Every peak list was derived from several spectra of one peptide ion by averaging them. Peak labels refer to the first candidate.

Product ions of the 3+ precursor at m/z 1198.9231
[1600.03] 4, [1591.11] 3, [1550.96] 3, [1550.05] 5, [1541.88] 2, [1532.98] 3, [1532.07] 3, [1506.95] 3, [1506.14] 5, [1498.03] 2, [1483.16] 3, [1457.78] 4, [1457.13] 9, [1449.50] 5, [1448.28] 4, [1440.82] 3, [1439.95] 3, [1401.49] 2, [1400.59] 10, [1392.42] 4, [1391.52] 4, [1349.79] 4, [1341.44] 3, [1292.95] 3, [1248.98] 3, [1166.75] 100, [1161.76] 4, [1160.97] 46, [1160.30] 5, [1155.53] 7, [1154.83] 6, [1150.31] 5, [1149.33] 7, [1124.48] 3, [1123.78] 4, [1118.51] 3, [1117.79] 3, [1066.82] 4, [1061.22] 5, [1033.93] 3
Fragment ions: 1166.75 is p-H3PO4+++, 1349.79 is y_24-H3PO4++, 1400.59 is y_25-H3PO4++, 1457.13 is y_26-H3PO4++, 1541.88 is b_14
Sequences that fit:
#1 LWVSVITNGTQNNNEKEETLRS(ph)PKKDANSNK [60%]
#2 LWVSVITNGTQNNNEKEETLRSPKKDANS(ph)NK [15%]
#3 LWVSVITNGTQNNNEKEET(ph)LRSPKKDANSNK [5%]
#4 other [20%]
Too few site-determining ions to place the modification firmly.

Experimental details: Sample species: Plasmodium falciparum. Fragmentation used: CID. Fragment masses are of low resolution, good to about 0.5 m/z.